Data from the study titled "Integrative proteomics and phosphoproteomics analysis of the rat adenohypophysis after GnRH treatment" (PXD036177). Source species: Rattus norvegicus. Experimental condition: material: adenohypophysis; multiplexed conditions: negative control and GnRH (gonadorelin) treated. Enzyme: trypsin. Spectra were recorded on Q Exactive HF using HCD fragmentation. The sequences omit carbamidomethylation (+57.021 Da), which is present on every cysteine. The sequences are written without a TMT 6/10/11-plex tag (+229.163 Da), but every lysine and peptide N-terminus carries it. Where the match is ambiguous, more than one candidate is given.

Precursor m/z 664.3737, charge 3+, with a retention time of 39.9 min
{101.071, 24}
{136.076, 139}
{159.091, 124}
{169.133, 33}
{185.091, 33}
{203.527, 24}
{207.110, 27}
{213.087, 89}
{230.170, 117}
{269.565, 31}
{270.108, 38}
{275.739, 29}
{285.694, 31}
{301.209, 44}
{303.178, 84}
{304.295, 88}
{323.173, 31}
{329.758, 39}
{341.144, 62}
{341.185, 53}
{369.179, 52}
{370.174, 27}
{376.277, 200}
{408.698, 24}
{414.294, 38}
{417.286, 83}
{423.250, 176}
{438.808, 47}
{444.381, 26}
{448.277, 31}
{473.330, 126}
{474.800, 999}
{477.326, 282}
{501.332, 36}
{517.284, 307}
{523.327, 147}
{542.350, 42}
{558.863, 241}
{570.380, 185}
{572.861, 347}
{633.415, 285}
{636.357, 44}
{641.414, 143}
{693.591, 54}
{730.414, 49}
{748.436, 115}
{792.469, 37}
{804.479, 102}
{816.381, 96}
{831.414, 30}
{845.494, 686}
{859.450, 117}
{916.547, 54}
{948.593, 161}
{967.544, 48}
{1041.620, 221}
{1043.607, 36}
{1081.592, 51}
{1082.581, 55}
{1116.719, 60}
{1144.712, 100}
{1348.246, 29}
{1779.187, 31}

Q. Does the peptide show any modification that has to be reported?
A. None.

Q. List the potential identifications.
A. AIQVYYNPDQPPK
Estimated confidence: confident

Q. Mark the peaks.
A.
y1 376.277
y3 570.380
b4 641.414
immonium Y 136.076
y2 473.330
cleaved tag 230.170
b5 804.479
b7 1081.592
b6 967.544
b1 301.209
b3 542.350
b2 414.294
y3 2+ 285.694
immonium Q 101.071

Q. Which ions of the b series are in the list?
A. b1, b2, b3, b4, b5, b6 and b7.

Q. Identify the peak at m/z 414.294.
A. The identity of the m/z 414.294 peak is b2: the first 2 residues (AI), charge 1+.

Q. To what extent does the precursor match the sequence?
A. Error +3.2 ppm vs. calculated m/z 664.3716.

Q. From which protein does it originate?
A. Fibrinogen gamma chain (Fgg, P02680), residues 89 to 101.